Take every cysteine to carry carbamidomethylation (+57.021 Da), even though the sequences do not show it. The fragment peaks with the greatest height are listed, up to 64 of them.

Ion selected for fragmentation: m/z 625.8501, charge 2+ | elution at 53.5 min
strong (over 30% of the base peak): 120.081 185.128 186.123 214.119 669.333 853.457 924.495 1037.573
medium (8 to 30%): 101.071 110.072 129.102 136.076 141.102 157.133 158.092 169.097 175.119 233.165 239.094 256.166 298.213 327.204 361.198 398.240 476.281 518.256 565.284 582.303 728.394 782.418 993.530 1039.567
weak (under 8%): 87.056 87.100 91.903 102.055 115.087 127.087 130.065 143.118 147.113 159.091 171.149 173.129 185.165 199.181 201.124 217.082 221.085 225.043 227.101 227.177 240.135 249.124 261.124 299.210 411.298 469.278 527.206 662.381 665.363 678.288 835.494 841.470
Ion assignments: y1 at 175.119, y4 at 582.303, y5 at 669.333, y6 at 782.418, y7 at 853.457, y8 at 924.495, y9 at 1037.573, b2 at 214.119, b3 at 327.204, b4 at 398.240, b5 at 469.278, y1-NH3 at 158.092, y4-NH3 at 565.284, a1 at 87.056, a2 at 186.123, a3 at 299.210, int(LA-CO) at 157.133, int(IS-CO) at 173.129, int(LA) at 185.128, int(IS) at 201.124, int(LAA) at 256.166, int(PY) at 261.124, immonium F at 120.081, immonium Y at 136.076
Top candidate: NVLAAISPYFR
Estimated confidence: high
Mods: none
Formula: C59H91N15O15
Calculated mass: 1249.6819 Da
Intensity explained: 67%
Bond coverage: 7 of 10
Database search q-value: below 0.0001
Protein match: Kelch repeat and BTB domain-containing protein 8 (KBTBD8, Q8NFY9)
Position in protein: 66-76

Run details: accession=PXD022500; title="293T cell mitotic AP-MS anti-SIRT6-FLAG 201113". Species: Homo sapiens. Sample details: strain: HEK293T; material: cells; treatment: paclitaxel (mitotic arrest); time: mitosis; medium: DMEM with 10% fetal bovine serum; extract: anti-FLAG immunoprecipitation, in-gel digest. enzyme=trypsin. Spectra were recorded on Q Exactive HF using HCD fragmentation.